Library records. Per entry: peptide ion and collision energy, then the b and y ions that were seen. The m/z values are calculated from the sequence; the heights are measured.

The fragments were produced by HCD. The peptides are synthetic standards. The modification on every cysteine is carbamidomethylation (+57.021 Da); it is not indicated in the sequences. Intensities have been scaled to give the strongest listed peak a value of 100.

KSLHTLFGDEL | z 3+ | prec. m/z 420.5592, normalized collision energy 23
132.10 = 69 <y1>
216.13 = 1 <b2>
284.17 = 2 <b5(2+)>
340.71 = 6 <b6(2+)>
414.24 = 16 <b7(2+)>
442.75 = 10 <b8(2+)>
466.28 = 10 <b4>
500.27 = 100 <b9(2+)>
564.79 = 72 <b10(2+)>
567.32 = 4 <b5>
680.41 = 10 <b6>
827.48 = 6 <b7>
884.50 = 2 <b8>
999.53 = 15 <b9>

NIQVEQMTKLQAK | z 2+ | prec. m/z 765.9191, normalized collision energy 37
147.11 = 23 <y1>
218.15 = 37 <y2>
228.13 = 90 <b2>
346.21 = 20 <y3>
356.19 = 100 <b3>
410.24 = 2 <y7(2+)>
455.26 = 14 <b4>
459.29 = 45 <y4>
474.27 = 9 <y8(2+)>
584.30 = 9 <b5>
587.39 = 29 <y5>
688.44 = 41 <y6>
712.36 = 3 <b6>
819.48 = 34 <y7>
843.40 = 3 <b7>
947.53 = 23 <y8>
1076.58 = 54 <y9>
1175.65 = 37 <y10>
1185.63 = 8 <b10>
1303.70 = 15 <y11>
1313.69 = 3 <b11>

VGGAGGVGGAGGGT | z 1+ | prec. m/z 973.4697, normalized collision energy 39
120.07 = 10 <y1>
157.10 = 27 <b2>
177.09 = 22 <y2>
214.12 = 100 <b3>
234.11 = 4 <y3>
285.16 = 40 <b4>
291.13 = 22 <y4>
342.18 = 38 <b5>
362.17 = 14 <y5>
399.20 = 94 <b6>
419.19 = 9 <y6>
476.21 = 18 <y7>
498.27 = 6 <b7>
555.29 = 3 <b8>
575.28 = 4 <y8>
612.31 = 3 <b9>
632.30 = 1 <y9>
683.35 = 1 <b10>
689.32 = 2 <y10>